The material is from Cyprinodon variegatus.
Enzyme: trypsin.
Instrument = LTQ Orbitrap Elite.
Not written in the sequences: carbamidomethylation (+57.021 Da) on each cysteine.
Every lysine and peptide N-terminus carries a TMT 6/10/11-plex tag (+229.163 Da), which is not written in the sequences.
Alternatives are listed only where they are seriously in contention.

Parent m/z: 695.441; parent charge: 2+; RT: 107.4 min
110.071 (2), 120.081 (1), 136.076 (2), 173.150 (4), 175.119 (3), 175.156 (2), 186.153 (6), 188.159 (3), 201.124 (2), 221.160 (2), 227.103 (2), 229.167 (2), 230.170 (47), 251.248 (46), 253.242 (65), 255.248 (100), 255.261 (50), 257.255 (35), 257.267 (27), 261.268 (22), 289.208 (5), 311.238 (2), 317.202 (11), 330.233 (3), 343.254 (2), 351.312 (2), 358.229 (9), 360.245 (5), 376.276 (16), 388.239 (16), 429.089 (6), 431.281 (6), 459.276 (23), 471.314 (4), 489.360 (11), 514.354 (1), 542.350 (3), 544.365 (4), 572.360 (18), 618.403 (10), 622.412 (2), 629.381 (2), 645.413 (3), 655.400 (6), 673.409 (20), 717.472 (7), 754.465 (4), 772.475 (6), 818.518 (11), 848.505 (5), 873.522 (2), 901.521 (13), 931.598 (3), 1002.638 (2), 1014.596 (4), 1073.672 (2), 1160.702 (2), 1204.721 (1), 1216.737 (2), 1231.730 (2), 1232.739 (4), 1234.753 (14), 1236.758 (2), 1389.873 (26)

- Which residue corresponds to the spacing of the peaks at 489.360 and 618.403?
  gap=129.043; residue=glutamate (E); residue mass=129.043

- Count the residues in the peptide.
  9 residues long.

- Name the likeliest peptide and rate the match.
  SAALTVELK
Conf.: 99%

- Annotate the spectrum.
  230.170 = whole tag | 289.208 = a1 | 317.202 = b1 | 360.245 = a2 | 376.276 = y1 | 388.239 = b2 | 431.281 = a3 | 459.276 = b3 | 489.360 = y2 | 544.365 = a4 | 572.360 = b4 | 618.403 = y3 | 645.413 = a5 | 655.400 = b5-H2O | 673.409 = b5 | 717.472 = y4 | 754.465 = b6-H2O | 772.475 = b6 | 818.518 = y5 | 873.522 = a7 | 901.521 = b7 | 931.598 = y6 | 1002.638 = y7 | 1014.596 = b8 | 1073.672 = y8 | 1389.873 = prec

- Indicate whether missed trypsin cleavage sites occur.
  Zero missed sites.

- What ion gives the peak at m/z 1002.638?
  It is y7 at m/z 1002.638: the last 7 residues (ALTVELK), charge 1+.